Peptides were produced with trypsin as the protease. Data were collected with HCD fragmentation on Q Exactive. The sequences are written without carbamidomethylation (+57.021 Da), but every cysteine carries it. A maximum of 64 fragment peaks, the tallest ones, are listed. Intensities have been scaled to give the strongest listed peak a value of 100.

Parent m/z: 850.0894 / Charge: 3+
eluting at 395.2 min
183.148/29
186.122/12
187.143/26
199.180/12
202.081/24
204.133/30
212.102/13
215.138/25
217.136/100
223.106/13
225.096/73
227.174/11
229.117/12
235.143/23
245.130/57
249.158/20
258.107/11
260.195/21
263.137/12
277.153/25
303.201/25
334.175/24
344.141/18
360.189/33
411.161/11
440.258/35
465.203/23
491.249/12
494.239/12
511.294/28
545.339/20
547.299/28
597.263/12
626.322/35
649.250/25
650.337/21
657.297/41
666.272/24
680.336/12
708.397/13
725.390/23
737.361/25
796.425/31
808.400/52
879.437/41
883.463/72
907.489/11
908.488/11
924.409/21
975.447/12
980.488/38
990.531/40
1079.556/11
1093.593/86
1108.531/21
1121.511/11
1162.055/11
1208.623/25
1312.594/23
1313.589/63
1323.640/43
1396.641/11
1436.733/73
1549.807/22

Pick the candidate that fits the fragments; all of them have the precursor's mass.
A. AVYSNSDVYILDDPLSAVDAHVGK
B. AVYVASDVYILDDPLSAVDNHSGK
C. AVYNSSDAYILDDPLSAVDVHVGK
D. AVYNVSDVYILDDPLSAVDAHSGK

Answer: A
Matched b and y ions by option: 15 for A, 3 for B, 5 for C and 2 for D.

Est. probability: 0.99
Identified fragments:
204.133,y2
303.201,y3
440.258,y4
511.294,y5
626.322,y6
725.390,y7
796.425,y8
883.463,y9
1093.593,y11
547.299,y11++
1208.623,y12
1323.640,y13
1436.733,y14
1549.807,y15
334.175,b3
186.122,y2-H2O
344.141,internal LDD
491.249,internal DVYI